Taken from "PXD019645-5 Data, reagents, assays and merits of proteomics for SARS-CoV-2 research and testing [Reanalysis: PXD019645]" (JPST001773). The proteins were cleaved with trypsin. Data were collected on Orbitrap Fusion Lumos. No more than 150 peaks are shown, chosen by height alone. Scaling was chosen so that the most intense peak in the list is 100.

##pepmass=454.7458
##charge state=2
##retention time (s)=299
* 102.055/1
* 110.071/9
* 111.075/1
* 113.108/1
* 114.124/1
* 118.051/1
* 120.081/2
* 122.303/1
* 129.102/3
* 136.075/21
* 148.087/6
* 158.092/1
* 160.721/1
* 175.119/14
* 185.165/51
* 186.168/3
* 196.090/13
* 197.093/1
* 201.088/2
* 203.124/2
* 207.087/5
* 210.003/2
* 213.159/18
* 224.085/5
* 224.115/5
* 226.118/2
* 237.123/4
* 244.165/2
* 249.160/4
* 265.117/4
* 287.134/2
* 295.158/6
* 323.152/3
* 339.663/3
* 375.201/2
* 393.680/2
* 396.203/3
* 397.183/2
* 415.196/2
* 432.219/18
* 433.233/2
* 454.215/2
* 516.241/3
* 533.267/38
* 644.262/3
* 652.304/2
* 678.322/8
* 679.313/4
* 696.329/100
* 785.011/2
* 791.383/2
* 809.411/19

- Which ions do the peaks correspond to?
  175.12 -> y1 | 375.20 -> y3 | 432.22 -> y4 | 533.27 -> y5 | 696.33 -> y6 | 809.41 -> y7 | 213.16 -> b2 | 158.09 -> y1-NH3 | 287.13 -> y2-NH3 | 415.20 -> y4-NH3 | 516.24 -> y5-NH3 | 678.32 -> y6-H2O | 339.66 -> y6-H2O²⁺ | 396.20 -> y7-H2O²⁺ | 185.17 -> a2 | 201.09 -> int(AE) | 237.12 -> int(YT-CO) | 265.12 -> int(YT) | 102.06 -> Imm-E | 136.08 -> Imm-Y | 186.17 -> a2 13C

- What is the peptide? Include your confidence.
  VLYTGAER (prob. 99%)

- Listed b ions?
  b2.